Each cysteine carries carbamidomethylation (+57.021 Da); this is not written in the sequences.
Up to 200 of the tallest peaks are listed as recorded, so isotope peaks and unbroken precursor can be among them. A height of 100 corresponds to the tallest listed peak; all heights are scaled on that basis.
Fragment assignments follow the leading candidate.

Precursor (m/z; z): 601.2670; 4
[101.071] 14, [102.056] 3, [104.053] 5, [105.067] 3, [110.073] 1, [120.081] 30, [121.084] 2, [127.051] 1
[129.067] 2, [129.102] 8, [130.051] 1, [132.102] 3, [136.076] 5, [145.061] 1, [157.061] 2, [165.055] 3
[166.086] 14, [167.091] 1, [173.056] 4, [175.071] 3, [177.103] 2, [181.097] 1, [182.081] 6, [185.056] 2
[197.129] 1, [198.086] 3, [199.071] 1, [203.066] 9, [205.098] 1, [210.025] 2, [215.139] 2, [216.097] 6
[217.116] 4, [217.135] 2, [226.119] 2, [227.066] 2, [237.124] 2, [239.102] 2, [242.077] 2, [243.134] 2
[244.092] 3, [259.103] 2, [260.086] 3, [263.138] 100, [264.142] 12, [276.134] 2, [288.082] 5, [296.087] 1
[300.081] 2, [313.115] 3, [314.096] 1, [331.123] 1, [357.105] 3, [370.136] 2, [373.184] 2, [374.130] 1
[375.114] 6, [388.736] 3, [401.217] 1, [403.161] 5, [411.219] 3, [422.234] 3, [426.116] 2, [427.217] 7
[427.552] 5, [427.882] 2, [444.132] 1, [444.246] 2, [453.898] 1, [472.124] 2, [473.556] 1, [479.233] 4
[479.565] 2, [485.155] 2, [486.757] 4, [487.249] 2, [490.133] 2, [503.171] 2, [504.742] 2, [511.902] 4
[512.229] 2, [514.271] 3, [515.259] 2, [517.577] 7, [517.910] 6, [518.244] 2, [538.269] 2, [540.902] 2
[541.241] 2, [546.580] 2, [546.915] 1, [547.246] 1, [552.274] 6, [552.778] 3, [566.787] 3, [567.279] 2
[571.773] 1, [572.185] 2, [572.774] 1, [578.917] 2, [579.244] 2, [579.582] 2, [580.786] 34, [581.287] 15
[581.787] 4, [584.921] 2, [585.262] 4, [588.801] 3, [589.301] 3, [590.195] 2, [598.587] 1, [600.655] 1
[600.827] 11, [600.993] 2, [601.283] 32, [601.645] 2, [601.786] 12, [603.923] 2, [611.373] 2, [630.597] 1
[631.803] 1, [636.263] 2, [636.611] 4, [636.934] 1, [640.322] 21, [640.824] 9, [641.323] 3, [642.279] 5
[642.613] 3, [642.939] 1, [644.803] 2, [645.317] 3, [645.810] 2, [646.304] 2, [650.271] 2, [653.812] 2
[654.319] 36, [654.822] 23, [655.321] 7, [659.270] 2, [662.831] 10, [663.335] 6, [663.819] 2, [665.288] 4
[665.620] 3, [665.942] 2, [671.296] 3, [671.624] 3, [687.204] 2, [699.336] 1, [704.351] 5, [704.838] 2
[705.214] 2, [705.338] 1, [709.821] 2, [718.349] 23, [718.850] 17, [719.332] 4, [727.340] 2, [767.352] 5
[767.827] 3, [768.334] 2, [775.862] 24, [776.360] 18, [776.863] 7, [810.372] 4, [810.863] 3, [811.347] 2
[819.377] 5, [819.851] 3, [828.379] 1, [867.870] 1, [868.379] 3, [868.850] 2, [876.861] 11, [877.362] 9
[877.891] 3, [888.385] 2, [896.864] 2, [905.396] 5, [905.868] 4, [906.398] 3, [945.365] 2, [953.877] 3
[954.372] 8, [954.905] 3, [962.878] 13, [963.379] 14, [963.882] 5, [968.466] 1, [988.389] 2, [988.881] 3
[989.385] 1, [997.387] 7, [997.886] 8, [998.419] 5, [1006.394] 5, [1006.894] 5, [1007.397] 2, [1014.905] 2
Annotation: 166.086 y1 | 263.138 y2 | 650.271 y6 | 237.124 b3++ | 422.234 b6++ | 486.757 b7++ | 552.274 b8++ | 580.786 b9++ | 654.319 b10++ | 718.349 b11++ | 479.233 b11+++ | 775.862 b12++ | 517.577 b12+++ | 819.377 b13++ | 905.396 b15++ | 642.279 b16+++ | 671.296 b17+++ | 373.184 y3-H2O | 645.317 b10-H2O++ | 645.810 b10-NH3++ | 767.352 b12-NH3++ | 810.372 b13-H2O++ | 810.863 b13-NH3++ | 868.379 b14-NH3++ | 145.061 internal DG-CO | 173.056 internal DG | 175.071 internal DS-CO | 177.103 internal GF-CO | 185.056 internal DS-H2O | 198.086 internal SQ-H2O | 203.066 internal DS | 205.098 internal GF | 215.139 internal LE-CO | 216.097 internal SQ | 226.119 internal QP | 242.077 internal SDG-H2O | 243.134 internal LE | 244.092 internal QD | 260.086 internal SDG | 276.134 internal FQ | 288.082 internal DGD | 313.115 internal QDS-H2O | 331.123 internal QDS | 375.114 internal DSDG | 101.071 imm Q | 102.056 imm E | 104.053 imm M | 120.081 imm F | 121.084 imm F isotope | 167.091 y1 isotope | 264.142 y2 isotope | 479.565 b11+++ isotope | 517.910 b12+++ isotope | 518.244 b12+++ 2nd isotope | 552.778 b8++ isotope | 581.287 b9++ isotope | 581.787 b9++ 2nd isotope | 642.613 b16+++ isotope | 654.822 b10++ isotope | 655.321 b10++ 2nd isotope | 671.624 b17+++ isotope | 718.850 b11++ isotope | 776.360 b12++ isotope | 776.863 b12++ 2nd isotope
Putative peptide: RRCKLEEMGFQDSDGDSQPF
ID confidence: 99%
Mass error: -1.6 ppm
Explained intensity: 54%
Backbone bonds with an ion: 15 of 19
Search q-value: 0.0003
Source protein: Septin-8 (SEPTIN8, Q92599)
Residues: 301-320
Taxon: Homo sapiens
Neutral mass: 2401.039 Da

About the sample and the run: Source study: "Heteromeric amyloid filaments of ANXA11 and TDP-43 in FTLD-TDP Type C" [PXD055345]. Organism(s): Homo sapiens. The peptides come from proteins digested with chymotrypsin. MS instrument: Q Exactive Plus | fragmentation: HCD.